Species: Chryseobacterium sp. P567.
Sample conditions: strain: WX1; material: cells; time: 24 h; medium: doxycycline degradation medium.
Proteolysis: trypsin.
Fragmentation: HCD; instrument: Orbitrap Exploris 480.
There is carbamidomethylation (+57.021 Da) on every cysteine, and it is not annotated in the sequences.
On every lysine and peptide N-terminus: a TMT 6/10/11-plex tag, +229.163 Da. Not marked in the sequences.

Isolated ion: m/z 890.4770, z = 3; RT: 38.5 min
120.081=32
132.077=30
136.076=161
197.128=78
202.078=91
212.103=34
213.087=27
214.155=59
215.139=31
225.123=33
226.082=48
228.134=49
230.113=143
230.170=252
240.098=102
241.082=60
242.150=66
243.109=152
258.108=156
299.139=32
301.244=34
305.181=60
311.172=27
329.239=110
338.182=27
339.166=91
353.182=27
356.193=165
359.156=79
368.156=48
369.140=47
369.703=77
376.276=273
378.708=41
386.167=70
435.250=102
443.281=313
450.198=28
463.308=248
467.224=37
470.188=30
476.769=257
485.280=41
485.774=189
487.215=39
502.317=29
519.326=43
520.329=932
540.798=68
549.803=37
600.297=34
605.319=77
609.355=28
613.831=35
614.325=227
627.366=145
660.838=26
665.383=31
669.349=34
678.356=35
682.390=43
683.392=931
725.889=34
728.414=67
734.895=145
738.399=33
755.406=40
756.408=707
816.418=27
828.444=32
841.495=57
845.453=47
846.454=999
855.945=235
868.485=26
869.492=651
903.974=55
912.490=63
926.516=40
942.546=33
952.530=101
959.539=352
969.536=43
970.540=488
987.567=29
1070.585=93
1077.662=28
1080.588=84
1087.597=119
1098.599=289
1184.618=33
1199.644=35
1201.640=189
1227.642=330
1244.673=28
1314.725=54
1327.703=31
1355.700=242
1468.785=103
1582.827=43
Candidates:
* VNPSELTQEQLNQLYYGSK 99%
Chemical formula: C113[13C]8H191N27[15N]2O38 | Error: -0.8 ppm | Explained intensity: 76% | Neutral mass: 2668.409 Da | Order taken from the database: P3-S4
Identified fragments: y1 at 376.276; y2 at 463.308; y3 at 520.329; y4 at 683.392; y5 at 846.454; y6 at 959.539; y7 at 1087.597; y8 at 1201.640; y9 at 1314.725; b1 at 329.239; b2 at 443.281; b4 at 627.366; b5 at 756.408; b6 at 869.492; b7 at 970.540; b8 at 1098.599; b9 at 1227.642; b10 at 1355.700; b11 at 1468.785; b12 at 1582.827; y3-H2O at 502.317; y4-H2O at 665.383; y5-H2O at 828.444; y8-NH3 at 1184.618; b4-H2O at 609.355; b5-H2O at 738.399; b7-H2O at 952.530; b8-H2O at 1080.588; a1 at 301.244; a5 at 728.414; a6 at 841.495; a7 at 942.546; a9 at 1199.644; a10 at 1327.703; LT-H2O internal at 197.128; NP internal at 212.103; QL-CO internal at 214.155; LT internal at 215.139; LN internal at 228.134; TQ internal at 230.113; QE-H2O internal at 240.098; QL internal at 242.150; NQ internal at 243.109; QE internal at 258.108; QLN internal at 356.193; TQE internal at 359.156; QEQ-H2O internal at 368.156; QEQ internal at 386.167; TQEQ internal at 487.215; Y immonium at 136.076; intact tag at 230.170